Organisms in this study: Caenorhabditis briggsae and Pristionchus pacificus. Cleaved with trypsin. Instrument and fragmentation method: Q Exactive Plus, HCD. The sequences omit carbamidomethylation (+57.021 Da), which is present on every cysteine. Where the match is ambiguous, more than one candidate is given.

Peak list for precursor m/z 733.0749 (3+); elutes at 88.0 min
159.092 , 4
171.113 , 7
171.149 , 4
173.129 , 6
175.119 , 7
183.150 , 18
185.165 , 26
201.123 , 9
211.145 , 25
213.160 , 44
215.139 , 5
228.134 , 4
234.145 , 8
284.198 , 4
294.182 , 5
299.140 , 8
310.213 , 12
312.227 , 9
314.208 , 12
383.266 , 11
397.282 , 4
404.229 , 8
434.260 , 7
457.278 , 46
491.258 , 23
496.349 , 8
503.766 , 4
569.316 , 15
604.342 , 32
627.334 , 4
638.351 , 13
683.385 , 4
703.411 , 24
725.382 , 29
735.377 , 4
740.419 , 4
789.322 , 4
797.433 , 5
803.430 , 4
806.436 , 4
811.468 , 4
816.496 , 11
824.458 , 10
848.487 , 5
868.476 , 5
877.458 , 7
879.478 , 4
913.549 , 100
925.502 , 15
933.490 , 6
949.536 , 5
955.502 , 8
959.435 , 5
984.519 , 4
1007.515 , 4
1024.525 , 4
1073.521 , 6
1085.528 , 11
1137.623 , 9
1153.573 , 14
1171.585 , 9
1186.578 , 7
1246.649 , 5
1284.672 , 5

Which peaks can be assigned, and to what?
175.119 → y(1) +R
404.229 → y(4) +SAA
491.258 → y(5) +S
604.342 → y(6) +I
703.411 → y(7) +V
816.496 → y(8) +L
913.549 → y(9) +P
457.278 → y(9) 2+
213.160 → b(2) +LV
312.227 → b(3) +V
383.266 → b(4) +A
496.349 → b(5) +I
740.419 → b(7) +DE
868.476 → b(8) +Q
955.502 → b(9) +S
1171.585 → b(11) +SE
1284.672 → b(12) +I
984.519 → y(19)-NH3 2+
1024.525 → b(10)-H2O
1153.573 → b(11)-H2O
185.165 → a(2)
171.113 → int(VA)
173.129 → int(IS-CO)
183.150 → int(IP-CO)
201.123 → int(IS)
211.145 → int(IP)
284.198 → int(VAI)
310.213 → int(PLV)

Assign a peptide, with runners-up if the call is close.
LVVAIDEQSSEIPLVISSAAR - very strong

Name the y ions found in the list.
y1, y4, y5, y6, y7, y8 and y9.

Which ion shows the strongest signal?
Identity of m/z 913.549: y(9) - the last 9 residues (PLVISSAAR), charge 1+.

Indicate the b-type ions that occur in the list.
b2, b3, b4, b5, b7, b8, b9, b11 and b12.